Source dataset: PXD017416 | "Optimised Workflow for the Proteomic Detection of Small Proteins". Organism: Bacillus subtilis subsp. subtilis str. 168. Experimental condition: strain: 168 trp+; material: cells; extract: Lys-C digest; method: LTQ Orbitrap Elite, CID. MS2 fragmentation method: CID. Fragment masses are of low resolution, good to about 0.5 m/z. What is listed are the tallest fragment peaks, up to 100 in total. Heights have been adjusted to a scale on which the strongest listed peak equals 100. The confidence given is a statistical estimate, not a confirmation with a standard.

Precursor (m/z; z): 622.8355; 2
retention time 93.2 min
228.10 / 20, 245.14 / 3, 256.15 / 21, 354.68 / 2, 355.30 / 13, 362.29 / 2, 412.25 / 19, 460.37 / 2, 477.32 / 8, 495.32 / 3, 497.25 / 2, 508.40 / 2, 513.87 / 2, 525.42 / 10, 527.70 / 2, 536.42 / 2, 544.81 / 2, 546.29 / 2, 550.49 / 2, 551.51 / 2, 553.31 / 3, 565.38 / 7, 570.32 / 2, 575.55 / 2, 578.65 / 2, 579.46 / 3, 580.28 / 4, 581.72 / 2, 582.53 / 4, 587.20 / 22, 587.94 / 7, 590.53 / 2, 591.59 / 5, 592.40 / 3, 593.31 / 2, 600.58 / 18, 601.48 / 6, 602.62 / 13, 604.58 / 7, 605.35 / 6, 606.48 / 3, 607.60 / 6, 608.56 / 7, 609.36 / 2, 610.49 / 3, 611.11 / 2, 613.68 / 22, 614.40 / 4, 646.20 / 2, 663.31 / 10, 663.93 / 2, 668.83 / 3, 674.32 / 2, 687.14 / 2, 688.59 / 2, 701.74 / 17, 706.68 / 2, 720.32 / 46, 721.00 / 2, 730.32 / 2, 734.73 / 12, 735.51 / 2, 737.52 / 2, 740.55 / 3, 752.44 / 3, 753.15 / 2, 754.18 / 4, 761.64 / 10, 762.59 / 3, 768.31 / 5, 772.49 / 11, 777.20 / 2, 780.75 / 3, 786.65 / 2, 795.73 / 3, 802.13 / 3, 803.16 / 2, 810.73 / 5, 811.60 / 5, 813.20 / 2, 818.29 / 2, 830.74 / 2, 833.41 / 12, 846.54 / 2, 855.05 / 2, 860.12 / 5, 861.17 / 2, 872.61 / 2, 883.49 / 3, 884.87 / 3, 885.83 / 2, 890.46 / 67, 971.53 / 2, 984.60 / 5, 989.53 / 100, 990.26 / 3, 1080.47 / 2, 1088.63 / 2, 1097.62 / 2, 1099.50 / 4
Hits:
  [+57.0215]-VVVGLGWDTNK (prob. 85%)
PTMs: carbamidomethylation on the N-terminus | Precursor error: +0.3 ppm | Bond coverage: 9 of 10 | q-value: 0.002 | From protein: General stress protein 16U (yceD, P80875) | Protein positions: 23-33 | Measured neutral mass: 1243.656 Da | Residues whose order the peaks leave open: N10-K11
Marked peaks: a2 = 228.10, b2 = 256.15, b3 = 355.30, y3 = 362.29, b4 = 412.25, y4 = 477.32, b5 = 525.42, precursor-18^2 = 613.68, y5 = 663.31, y6 = 720.32, y7 = 833.41, b8 = 883.49, y8 = 890.46, b9 = 984.60, y9 = 989.53, y10 = 1088.63